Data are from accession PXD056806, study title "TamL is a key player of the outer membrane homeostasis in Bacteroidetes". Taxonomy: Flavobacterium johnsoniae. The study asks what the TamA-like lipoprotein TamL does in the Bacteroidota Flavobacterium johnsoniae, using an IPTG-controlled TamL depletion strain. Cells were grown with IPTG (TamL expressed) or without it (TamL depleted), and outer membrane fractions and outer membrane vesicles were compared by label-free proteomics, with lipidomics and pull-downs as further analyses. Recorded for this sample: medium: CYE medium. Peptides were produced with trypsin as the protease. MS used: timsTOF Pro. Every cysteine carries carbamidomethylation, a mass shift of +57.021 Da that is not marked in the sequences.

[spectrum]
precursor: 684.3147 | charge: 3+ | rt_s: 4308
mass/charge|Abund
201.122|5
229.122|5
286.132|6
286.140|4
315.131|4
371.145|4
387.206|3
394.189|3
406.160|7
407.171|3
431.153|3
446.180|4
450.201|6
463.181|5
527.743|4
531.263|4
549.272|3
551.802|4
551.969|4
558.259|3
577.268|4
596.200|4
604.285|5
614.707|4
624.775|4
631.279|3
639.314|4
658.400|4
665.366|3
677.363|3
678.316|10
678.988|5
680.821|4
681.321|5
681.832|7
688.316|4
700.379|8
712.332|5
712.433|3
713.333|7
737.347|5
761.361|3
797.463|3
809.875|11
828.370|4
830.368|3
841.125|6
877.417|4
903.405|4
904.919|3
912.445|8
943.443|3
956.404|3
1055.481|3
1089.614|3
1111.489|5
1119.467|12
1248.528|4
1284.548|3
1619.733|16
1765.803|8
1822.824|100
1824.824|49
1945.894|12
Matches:
1. DIGFEEIKYEDYVDGMK, probability 99%
Mods: none
Formula: C92H135N19O32S
Calculated mass: 2049.9241 Da
Precursor neutral mass: 2049.922 Da
Residues the ladder does not order: D1-I2, I7-K8, E10-D11, D14-K17
Labelled peaks: 450.201 [y4+]; 549.272 [y5+]; 712.332 [y6+]; 956.404 [y8+]; 1119.467 [y9+]; 680.821 [y11++]; 809.875 [y13++]; 1765.803 [y14+]; 1822.824 [y15+]; 229.122 [b2+]; 286.140 [b3+]; 531.263 [y5-H2O+]; 903.405 [y15-NH3++]; 604.285 [b10-NH3++]; 201.122 [a2+]; 678.316 [precursor-H2O+++]; 406.160 [int(FEE)]; 463.181 [int(GFEE)]; 681.321 [y11++ isotope]